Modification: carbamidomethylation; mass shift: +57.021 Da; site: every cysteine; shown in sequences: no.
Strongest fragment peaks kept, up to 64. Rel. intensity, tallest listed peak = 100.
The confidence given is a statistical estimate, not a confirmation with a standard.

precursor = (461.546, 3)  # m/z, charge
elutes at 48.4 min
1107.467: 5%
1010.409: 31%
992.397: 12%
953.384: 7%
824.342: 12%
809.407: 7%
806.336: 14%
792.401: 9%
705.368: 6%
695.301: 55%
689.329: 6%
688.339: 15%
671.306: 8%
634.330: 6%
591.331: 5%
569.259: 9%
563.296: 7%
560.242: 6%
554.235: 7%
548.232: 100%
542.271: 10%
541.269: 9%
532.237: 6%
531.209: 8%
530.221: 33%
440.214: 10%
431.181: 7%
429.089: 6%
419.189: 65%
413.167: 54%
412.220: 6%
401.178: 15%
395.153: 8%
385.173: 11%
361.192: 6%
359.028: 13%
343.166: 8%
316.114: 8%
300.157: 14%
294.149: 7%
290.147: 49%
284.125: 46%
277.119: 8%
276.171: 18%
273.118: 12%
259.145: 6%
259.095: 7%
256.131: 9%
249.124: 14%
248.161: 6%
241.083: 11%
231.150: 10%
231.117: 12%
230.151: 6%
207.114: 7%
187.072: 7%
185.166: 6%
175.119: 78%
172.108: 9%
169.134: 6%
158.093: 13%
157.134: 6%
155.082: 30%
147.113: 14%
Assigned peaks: internal-PG 155.082, y1-NH3 158.093, y1 175.119, internal-GE 187.072, b4-NH3(2+) 207.114, internal-EE-H2O 241.083, internal-EF-CO 249.124, internal-EE 259.095, b2-NH3 259.145, y2-NH3 273.118, b2 276.171, internal-EF 277.119, internal-PGE 284.125, y2 290.147, internal-GEE 316.114, y3-H2O 401.178, internal-KPGE 412.220, internal-PGEE 413.167, y3 419.189, y4-H2O 530.221, y4-NH3 531.209, y4 548.232, y9(2+) 554.235, b6-NH3 671.306, y5 695.301, y6-H2O 806.336, y6 824.342, y7 953.384, y8-H2O 992.397, y8 1010.409, y9 1107.467
Top hit: FKPGEEFEEDR [99%]
Elemental formula: C61H87N15O22
Calculated mass: 1381.6150 Da
Backbone bonds with an ion: 9 of 10
Order not shown by the fragments: F1-K2

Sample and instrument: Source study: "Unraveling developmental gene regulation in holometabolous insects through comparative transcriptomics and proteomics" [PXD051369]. Sample species: Bombyx mori. Sample conditions: material: whole animal; time: egg, freshly laid (white); stage: egg. The proteins underwent trypsin digestion. The peptide ions were fragmented by HCD; the mass spectrometer was Orbitrap Exploris 480.